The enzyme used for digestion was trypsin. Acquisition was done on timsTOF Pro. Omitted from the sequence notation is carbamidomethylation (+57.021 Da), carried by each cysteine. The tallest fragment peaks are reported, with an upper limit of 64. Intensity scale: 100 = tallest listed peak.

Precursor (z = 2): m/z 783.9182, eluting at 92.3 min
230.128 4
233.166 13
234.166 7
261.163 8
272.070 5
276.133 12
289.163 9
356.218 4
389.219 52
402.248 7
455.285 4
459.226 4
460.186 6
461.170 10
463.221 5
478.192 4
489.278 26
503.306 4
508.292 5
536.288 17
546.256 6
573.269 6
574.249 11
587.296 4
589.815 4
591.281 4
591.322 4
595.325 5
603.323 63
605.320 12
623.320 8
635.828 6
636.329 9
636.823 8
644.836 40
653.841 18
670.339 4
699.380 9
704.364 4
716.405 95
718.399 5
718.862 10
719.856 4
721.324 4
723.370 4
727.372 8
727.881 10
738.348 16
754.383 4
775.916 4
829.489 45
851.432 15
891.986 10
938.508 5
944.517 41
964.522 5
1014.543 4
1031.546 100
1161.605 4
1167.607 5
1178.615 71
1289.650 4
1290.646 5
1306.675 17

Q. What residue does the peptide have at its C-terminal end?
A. It is arginine (R).

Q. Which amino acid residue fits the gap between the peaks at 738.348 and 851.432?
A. For a gap of 113.084, the match is leucine or isoleucine (L/I), with residue mass 113.084.

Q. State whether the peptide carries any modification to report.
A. None to report.

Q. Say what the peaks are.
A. 289.163 -> y2 | 402.248 -> y3 | 489.278 -> y4 | 603.323 -> y5 | 716.405 -> y6 | 829.489 -> y7 | 944.517 -> y8 | 1031.546 -> y9 | 1178.615 -> y10 | 589.815 -> y10++ | 1306.675 -> y11 | 653.841 -> y11++ | 727.372 -> y12++ | 261.163 -> b2 | 389.219 -> b3 | 536.288 -> b4 | 623.320 -> b5 | 738.348 -> b6 | 851.432 -> b7 | 964.522 -> b8 | 699.380 -> y6-NH3 | 1161.605 -> y10-NH3 | 1289.650 -> y11-NH3 | 644.836 -> y11-H2O++ | 718.862 -> y12-NH3++ | 721.324 -> b6-NH3 | 233.166 -> a2 | 508.292 -> a4 | 595.325 -> a5 | 276.133 -> internal FQ | 463.221 -> internal FSDI | 478.192 -> internal QFSD | 1290.646 -> y11-NH3 13C

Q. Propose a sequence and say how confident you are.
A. LFQFSDILNSLNR (99%)